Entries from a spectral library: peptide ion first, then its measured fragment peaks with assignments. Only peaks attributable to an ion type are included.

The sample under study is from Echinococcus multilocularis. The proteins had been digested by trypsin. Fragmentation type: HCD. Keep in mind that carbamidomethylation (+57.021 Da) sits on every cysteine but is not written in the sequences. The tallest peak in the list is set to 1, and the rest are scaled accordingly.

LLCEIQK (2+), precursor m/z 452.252
84.045=0.02(immonium E-18) 84.081=0.05(immonium K-17) 86.097=1.00(immonium L/I) 101.072=0.03(immonium Q)
129.102=0.08(y1-18) 130.087=0.05(y1-17) 133.043=0.06(immonium C(cam)) 147.113=0.08(y1)
199.180=0.37(a2) 227.175=0.03(b2) 242.150=0.03(internal-IQ) 257.160=0.06(y2-18)
258.144=0.11(y2-17) 262.086=0.03(internal-CE-28) 274.123=0.02(internal-LC) 275.172=0.08(y2)
290.080=0.16(internal-CE) 339.171=0.01(y5(2+)) 387.206=0.01(b3) 388.256=0.07(y3)
403.165=0.14(internal-LCE) 516.246=0.02(b4) 517.298=0.05(y4) 531.225=0.02(internal-CEIQ)
660.299=0.03(y5-17) 677.329=0.19(y5) 790.412=0.05(y6)
P(correct): 99%

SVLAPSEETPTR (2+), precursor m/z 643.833
157.097=0.03(internal-PS-28) 157.133=0.04(internal-LA-28) 159.113=0.38(a2) 169.097=0.02(b2-18)
175.119=0.11(y1) 185.092=0.05(internal-PS) 185.128=0.05(internal-LA) 187.108=0.54(b2)
282.182=0.03(b3-18) 300.192=0.47(b3) 353.220=0.02(b4-18) 356.193=0.03(y3-17)
371.231=0.04(b4) 373.220=0.05(y3) 449.718=0.03(y8-18(2+)) 458.722=0.30(y8(2+))
474.267=0.10(y4) 494.241=0.03(y9(2+)) 544.225=0.02(internal-PSEET) 603.312=0.09(y5)
732.351=0.08(y6) 819.383=0.16(y7) 898.432=0.04(y8-18) 899.415=0.03(y8-17)
916.436=1.00(y8) 987.474=0.20(y9) 1100.558=0.13(y10)
P(correct): 99%